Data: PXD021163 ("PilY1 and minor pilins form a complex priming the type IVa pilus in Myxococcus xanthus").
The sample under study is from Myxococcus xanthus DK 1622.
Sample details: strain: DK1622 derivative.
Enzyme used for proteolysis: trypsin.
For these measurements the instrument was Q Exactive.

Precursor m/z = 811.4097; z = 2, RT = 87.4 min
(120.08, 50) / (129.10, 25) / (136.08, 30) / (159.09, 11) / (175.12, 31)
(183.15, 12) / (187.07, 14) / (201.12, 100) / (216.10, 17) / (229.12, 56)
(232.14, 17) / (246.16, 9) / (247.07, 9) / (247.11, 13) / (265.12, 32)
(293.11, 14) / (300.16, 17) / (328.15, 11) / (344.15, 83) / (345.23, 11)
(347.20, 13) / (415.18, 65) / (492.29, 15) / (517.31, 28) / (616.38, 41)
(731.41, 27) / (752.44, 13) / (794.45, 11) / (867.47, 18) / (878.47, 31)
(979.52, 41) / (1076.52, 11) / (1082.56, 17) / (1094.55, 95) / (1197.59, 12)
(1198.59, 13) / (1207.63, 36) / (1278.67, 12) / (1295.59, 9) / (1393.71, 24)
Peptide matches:
  DIDALDTFDVGLTAR, firm
Formula: C70H112N18O26
Calculated monoisotopic mass: 1620.7995 Da
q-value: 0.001
Order taken from the database: D1-I2, G11-L12
Marked peaks:
175.12  y1
246.16  y2
347.20  y3
517.31  y5
616.38  y6
731.41  y7
878.47  y8
979.52  y9
1094.55  y10
1207.63  y11
1278.67  y12
1393.71  y13
229.12  b2
344.15  b3
415.18  b4
201.12  a2
187.07  int DA
300.16  int IDA
120.08  immonium F